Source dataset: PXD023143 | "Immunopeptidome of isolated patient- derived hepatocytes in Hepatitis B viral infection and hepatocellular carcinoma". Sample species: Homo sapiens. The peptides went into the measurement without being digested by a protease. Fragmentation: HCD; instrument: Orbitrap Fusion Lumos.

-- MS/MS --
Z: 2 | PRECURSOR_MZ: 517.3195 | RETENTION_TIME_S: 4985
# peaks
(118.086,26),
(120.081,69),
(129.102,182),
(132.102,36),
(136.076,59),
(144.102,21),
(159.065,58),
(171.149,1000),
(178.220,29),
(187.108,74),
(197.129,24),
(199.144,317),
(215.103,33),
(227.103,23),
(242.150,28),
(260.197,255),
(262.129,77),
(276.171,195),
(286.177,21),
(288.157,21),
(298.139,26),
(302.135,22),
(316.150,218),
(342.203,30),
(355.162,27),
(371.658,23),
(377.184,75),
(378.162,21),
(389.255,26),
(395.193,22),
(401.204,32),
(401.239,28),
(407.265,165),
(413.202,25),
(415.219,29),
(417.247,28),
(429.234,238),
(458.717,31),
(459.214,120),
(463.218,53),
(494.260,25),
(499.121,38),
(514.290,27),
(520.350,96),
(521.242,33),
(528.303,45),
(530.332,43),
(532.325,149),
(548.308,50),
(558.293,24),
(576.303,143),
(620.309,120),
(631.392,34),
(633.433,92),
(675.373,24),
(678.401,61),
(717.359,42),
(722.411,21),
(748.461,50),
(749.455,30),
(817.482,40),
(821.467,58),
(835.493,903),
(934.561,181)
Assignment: VVSDILFKI
Confidence: secure, 99%
Modified residues: none; Molecular formula: C50H84N10O13; Mass error: +2.4 ppm; Intensity explained: 68%; Backbone bonds with an ion: 8 of 8; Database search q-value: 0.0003; Source protein: TBC1 domain family member 2B (TBC1D2B, Q9UPU7); Protein's organism: Homo sapiens; Order taken from the database: none
Peak annotations: immonium F = 120.081 | y(1) = 132.102 | a(2) = 171.149 | internal VS = 187.108 | b(2) = 199.144 | y(2) = 260.197 | internal FK = 276.171 | b(3) = 286.177 | internal SDI-H2O = 298.139 | internal VSD = 302.135 | internal SDI = 316.150 | internal DIL = 342.203 | y(3)-H2O = 389.255 | b(4) = 401.204 | y(3) = 407.265 | internal VSDI = 415.219 | internal SDIL = 429.234 | b(5) = 514.290 | y(4) = 520.350 | y(5) = 633.433 | y(6) = 748.461 | y(7)-H2O = 817.482 | y(7) = 835.493 | y(8) = 934.561